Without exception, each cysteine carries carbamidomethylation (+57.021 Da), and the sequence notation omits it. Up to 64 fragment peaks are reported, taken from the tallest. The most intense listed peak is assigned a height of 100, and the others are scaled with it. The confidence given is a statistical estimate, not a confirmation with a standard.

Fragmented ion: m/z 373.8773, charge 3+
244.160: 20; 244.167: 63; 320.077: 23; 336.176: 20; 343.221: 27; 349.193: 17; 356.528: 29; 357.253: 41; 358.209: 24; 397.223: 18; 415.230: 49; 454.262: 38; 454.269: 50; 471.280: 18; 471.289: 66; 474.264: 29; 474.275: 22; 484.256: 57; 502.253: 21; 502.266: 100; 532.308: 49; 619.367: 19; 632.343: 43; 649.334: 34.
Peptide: KATGGSFNLPK, near certain, 99%
PTMs: none | Formula: C50H82N14O15 | Calculated monoisotopic mass: 1118.6084 Da | Precursor mass error: +1.5 ppm | Observed mass: 1118.610 Da
Labelled peaks: 502.27 b6, 471.29 y4, 244.17 y2, 484.26 b6-18, 454.27 y4-17, 415.23 b5, 357.25 y3, 649.33 b7, 358.21 b4, 397.22 b5-18

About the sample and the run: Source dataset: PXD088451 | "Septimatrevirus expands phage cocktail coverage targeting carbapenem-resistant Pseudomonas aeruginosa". Septimatrevirus and Pbunavirus phages were isolated and characterized for host range against carbapenem-resistant Pseudomonas aeruginosa, cytotoxicity and cocktail stability. Proteomics was used to characterize a purified phage preparation (virion proteins); a single run is deposited. Protease used: trypsin. What were the spectra measured on? timsTOF HT.